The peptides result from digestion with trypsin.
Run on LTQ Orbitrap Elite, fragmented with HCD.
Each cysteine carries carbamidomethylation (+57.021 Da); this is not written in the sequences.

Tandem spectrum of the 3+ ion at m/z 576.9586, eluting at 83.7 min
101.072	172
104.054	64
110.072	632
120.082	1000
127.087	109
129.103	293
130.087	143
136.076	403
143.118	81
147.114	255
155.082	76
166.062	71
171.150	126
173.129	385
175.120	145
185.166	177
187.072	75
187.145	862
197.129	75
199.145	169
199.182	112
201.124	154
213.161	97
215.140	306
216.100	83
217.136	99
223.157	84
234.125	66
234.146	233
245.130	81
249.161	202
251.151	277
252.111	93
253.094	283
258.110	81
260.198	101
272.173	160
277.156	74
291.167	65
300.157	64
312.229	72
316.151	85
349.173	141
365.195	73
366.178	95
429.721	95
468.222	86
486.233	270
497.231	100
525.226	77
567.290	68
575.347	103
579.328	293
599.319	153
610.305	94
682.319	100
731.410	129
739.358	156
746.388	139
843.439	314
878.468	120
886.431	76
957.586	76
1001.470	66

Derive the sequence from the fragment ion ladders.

The precursor has m/z 576.9586 and charge 3+, which gives a neutral mass of 1727.854 Da.

y series, read from the C-terminus, beginning at water plus a proton (19.018):
y1 147.114: +128.096 = K
y2 234.146: +87.032 = S
y3 349.173: +115.027 = D
y4 486.233: +137.060 = H
y5 599.319: +113.086 = L/I
y6 746.388: +147.069 = F
y7 843.439: +97.051 = P
MH+ exceeds the last y ion by 885.42, corresponding to an unresolved gap

b series, N-terminal end first, starting from the mass of a proton (1.007):
b2 215.140: +214.133 = possibly L/I + T
b? 579.328: +364.188 = an unresolved gap
b? 739.358: +160.030 = C(+57.02)
b? 886.431: +147.073 = F

From these steps alone: <gap 214.133><gap 364.188>CFPFLHDSK. I and L are not distinguished.

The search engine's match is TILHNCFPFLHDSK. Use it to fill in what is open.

TI accounts for the 214.133 gap (calc. 214.132).
LHN accounts for the 364.188 gap (calc. 364.186).
Whole peptide: calculated 1727.845 Da, measured 1727.854.

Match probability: 99%
Identified fragments:
147.114 y1
234.146 y2
349.173 y3
486.233 y4
599.319 y5
746.388 y6
843.439 y7
215.140 b2
579.328 b5
739.358 b6
886.431 b7
129.103 y1-H2O
130.087 y1-NH3
468.222 y4-H2O
197.129 b2-H2O
187.145 a2
217.136 int. FP-CO
223.157 int. LH-CO
245.130 int. FP
251.151 int. LH
252.111 int. HN
253.094 int. HD
365.195 int. LHN
366.178 int. LHD
525.226 int. LHNC
610.305 int. PFLHD
110.072 immonium H
120.082 immonium F